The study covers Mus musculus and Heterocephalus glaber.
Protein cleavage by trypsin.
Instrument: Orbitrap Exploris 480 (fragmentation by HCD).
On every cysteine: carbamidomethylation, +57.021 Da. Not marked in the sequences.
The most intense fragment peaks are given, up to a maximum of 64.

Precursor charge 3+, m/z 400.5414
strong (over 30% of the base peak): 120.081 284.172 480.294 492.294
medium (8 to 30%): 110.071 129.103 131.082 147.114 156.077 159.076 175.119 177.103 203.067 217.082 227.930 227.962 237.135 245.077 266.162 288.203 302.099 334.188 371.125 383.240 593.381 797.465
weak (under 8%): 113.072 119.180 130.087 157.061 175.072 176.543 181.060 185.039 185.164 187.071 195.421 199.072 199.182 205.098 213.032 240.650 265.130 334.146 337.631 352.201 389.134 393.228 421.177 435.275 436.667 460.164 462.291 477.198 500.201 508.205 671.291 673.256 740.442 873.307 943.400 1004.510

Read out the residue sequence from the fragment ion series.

Precursor record: m/z 400.5414 | charge 3+ | neutral mass 1198.602 Da.

For the y series, read from the C-terminus and start from water plus a proton (19.018):
y1 147.114: +128.096 = K
y2 284.172: +137.058 = H
y3 383.240: +99.068 = V
y4 480.294: +97.054 = P
y5 593.381: +113.087 = L/I
y6 740.442: +147.061 = F
y7 797.465: +57.023 = G
MH+ exceeds the last y ion by 402.14, corresponding to residues left unassigned

b ions in order from the N-terminus, measured from a proton (1.007):
b2 159.076: +158.069 = possibly A + S, or G + T
b? 460.164: +301.088 = possibly D + W

Joining the ladders at b 159.076 and y 797.465: 244.08 = possibly D + E, or M(+15.99) + P

Result: (158.069 Da)(244.08 Da)GFLPVHK, incomplete where a mass is shown. Read L as L or I.

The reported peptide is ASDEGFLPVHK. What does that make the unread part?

The gap of 158.069 is AS, calculated 158.069.
The gap of 244.08 is DE, calculated 244.070.
The peptide's calculated mass is 1198.598 Da.

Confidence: confident, 99%
Peak assignments:
| m/z | ion |
|---|---|
| 480.294 | y4 |
| 284.172 | y2 |
| 120.081 | immonium F |
| 110.071 | immonium H |
| 131.082 | a2 |
| 797.465 | y7 |
| 266.162 | y2-H2O |
| 593.381 | y5 |
| 334.188 | int PVH |
| 217.082 | int DE-CO |
| 245.077 | int DE |
| 302.099 | int DEG |
| 129.103 | y1-H2O |
| 203.067 | int SD |
| 383.240 | y3 |
| 159.076 | b2 |
| 147.114 | y1 |
| 237.135 | int VH |
| 177.103 | int GF-CO |
| 240.650 | y4(2+) |
| 460.164 | b5 |
| 187.071 | int EG |
| 740.442 | y6 |
| 175.072 | int SD-CO |
| 205.098 | int GF |
| 130.087 | y1-NH3 |